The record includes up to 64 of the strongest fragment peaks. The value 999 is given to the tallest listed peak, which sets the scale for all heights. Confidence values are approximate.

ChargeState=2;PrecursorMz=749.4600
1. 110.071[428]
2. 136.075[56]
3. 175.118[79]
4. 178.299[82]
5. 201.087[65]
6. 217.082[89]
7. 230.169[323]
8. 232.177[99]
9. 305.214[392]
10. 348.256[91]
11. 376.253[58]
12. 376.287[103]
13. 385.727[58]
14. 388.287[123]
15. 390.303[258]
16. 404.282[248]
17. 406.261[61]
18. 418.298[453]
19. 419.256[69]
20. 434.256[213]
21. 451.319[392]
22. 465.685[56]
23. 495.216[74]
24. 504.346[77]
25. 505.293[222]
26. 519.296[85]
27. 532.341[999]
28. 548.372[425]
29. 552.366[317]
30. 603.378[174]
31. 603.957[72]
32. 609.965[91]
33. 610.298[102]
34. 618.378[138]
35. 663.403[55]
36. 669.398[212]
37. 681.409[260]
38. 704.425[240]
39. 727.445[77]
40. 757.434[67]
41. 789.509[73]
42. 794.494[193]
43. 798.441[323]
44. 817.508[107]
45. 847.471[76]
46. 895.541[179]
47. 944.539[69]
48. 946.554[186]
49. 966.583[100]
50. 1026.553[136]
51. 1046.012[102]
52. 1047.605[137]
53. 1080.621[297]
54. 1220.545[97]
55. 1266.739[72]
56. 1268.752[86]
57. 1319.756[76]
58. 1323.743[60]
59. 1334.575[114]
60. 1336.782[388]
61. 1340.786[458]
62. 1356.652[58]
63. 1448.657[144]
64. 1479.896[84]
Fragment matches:
532.341: b2
418.298: b1
305.214: intact tag
451.319: y1
552.366: y2
1080.621: y7
681.409: y3
390.303: a1
704.425: b4
794.494: y4
946.554: b6
895.541: y5
603.378: b3
1047.605: b7
817.508: b5
966.583: y6
504.346: a2
663.403: y3-H2O
Assignment: [TMTpro]-INATLETK[TMTpro] (very strong, 99%)
Modifications: a TMTpro tag on the N-terminus and a TMTpro tag on K8 | Chemical formula: C54[13C]14H118N12[15N]4O20 | Monoisotopic mass: 1496.9059 Da | Error: -0.3 ppm | Share of listed intensity explained: 43% | Backbone bonds with an ion: 7 of 7

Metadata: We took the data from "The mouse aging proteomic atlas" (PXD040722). The specimen is from Mus musculus. Digested with trypsin. The instrument was Orbitrap Fusion Lumos.